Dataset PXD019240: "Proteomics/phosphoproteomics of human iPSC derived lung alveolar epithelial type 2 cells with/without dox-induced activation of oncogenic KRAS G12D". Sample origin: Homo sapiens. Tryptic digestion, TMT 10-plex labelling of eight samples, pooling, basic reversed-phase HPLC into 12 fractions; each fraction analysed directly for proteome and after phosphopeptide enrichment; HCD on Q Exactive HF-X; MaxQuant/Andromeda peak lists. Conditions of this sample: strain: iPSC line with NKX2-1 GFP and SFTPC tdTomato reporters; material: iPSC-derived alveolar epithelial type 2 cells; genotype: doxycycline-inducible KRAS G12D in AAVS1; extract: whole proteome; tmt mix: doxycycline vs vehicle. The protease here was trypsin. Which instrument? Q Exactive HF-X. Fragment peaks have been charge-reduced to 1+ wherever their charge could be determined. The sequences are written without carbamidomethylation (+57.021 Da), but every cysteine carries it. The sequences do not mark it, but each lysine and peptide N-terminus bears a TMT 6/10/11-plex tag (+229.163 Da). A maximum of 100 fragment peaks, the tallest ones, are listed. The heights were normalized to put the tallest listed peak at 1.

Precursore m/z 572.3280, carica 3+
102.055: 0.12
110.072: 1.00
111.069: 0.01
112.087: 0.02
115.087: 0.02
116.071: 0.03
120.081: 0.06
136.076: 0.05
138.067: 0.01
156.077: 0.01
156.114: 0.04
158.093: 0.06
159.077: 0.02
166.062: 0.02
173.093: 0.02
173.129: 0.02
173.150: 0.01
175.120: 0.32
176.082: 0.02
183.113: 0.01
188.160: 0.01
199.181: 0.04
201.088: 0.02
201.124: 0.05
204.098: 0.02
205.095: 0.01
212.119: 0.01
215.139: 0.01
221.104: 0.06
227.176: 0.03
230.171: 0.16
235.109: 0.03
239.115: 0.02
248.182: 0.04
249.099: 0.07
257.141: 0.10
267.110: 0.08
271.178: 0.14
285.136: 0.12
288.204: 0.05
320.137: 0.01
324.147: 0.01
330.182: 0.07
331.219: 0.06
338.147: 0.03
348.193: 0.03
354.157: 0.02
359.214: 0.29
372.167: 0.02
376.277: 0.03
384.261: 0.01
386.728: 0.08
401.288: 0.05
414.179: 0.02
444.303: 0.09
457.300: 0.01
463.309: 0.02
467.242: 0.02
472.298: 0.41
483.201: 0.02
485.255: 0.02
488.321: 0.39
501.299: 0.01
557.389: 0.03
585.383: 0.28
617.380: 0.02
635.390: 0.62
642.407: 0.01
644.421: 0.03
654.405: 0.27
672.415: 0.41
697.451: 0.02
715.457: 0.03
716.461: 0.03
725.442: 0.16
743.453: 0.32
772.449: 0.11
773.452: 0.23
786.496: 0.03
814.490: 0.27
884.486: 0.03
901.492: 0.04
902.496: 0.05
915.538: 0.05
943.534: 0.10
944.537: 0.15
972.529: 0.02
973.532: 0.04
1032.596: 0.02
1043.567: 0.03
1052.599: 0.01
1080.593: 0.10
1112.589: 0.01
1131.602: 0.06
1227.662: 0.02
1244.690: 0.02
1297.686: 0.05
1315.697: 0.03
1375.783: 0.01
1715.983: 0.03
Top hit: EILSAAEHFSIIR (99%)
Mods: only the fixed ones
Theoretical neutral mass: 1713.9617 Da
Taxon: Homo sapiens
Precursor neutral mass: 1713.962 Da
Order not fixed by the main ion series: none
Peaks accounted for: 175.120 -> y1; 288.204 -> y2; 401.288 -> y3; 488.321 -> y4; 635.390 -> y5; 772.449 -> y6; 386.728 -> y6²⁺; 901.492 -> y7; 972.529 -> y8; 1043.567 -> y9; 359.214 -> b1; 472.298 -> b2; 585.383 -> b3; 672.415 -> b4; 743.453 -> b5; 814.490 -> b6; 943.534 -> b7; 1080.593 -> b8; 1227.662 -> b9; 158.093 -> y1-NH3; 271.178 -> y2-NH3; 384.261 -> y3-NH3; 617.380 -> y5-H2O; 1112.589 -> y10-H2O; 654.405 -> b4-H2O; 725.442 -> b5-H2O; 331.219 -> a1; 444.303 -> a2; 557.389 -> a3; 644.421 -> a4; 715.457 -> a5; 786.496 -> a6; 915.538 -> a7; 1052.599 -> a8; 159.077 -> int SA; 173.093 -> int AE-CO; 173.129 -> int LS-CO; 183.113 -> int LS-H2O; 199.181 -> int IL-CO; 201.088 -> int AE; 201.124 -> int LS; 227.176 -> int IL; 235.109 -> int FS; 239.115 -> int EH-CO; 249.099 -> int EH-H2O; 257.141 -> int HF-CO; 267.110 -> int EH; 285.136 -> int HF; 320.137 -> int AEH-H2O; 330.182 -> int FSI-H2O; 338.147 -> int AEH; 348.193 -> int FSI; 354.157 -> int HFS-H2O; 372.167 -> int HFS; 414.179 -> int EHF; 485.255 -> int HFSI; 102.055 -> immonium E; 110.072 -> immonium H; 112.087 -> immonium R-NH3; 120.081 -> immonium F; 230.171 -> intact tag